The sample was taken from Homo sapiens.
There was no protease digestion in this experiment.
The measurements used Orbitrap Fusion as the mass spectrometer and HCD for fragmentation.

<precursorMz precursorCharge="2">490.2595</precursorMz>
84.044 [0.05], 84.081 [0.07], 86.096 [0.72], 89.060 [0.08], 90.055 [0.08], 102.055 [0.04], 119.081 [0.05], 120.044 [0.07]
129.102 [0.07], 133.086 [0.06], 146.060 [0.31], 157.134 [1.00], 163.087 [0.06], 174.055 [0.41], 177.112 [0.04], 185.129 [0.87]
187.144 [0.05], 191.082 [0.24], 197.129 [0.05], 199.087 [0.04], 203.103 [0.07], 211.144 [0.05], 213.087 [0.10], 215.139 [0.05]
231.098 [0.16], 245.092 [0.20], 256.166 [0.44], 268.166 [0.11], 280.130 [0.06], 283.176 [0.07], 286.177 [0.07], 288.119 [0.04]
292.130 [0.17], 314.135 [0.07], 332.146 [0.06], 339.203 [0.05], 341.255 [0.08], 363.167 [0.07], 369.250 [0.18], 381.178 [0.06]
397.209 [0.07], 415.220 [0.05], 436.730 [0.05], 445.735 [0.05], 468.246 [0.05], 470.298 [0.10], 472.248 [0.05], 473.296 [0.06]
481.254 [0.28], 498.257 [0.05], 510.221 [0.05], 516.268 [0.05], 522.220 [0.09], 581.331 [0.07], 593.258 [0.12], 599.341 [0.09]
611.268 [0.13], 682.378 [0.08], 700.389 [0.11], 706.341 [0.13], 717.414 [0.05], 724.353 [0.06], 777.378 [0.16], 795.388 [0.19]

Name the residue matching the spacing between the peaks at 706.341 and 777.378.
A difference of 71.037 is observed; it matches alanine (A), residue mass 71.037.

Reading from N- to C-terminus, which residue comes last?
It is alanine (A).

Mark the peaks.
mz,ion
84.044,imm. E-H2O
86.096,imm. L/I
90.055,y1
102.055,imm. E
185.129,y2-H2O
187.144,a2
197.129,b2-H2O
215.139,b2
256.166,y3-H2O
481.254,prec-H2O 2+
706.341,b6
777.378,b7

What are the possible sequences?
1) TIEQYAALA	almost certain, 99%

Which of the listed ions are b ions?
b2, b6 and b7.

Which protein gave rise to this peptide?
Potassium voltage-gated channel subfamily KQT member 1 (KCNQ1, P51787), residues 144 to 152.

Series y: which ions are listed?
y1.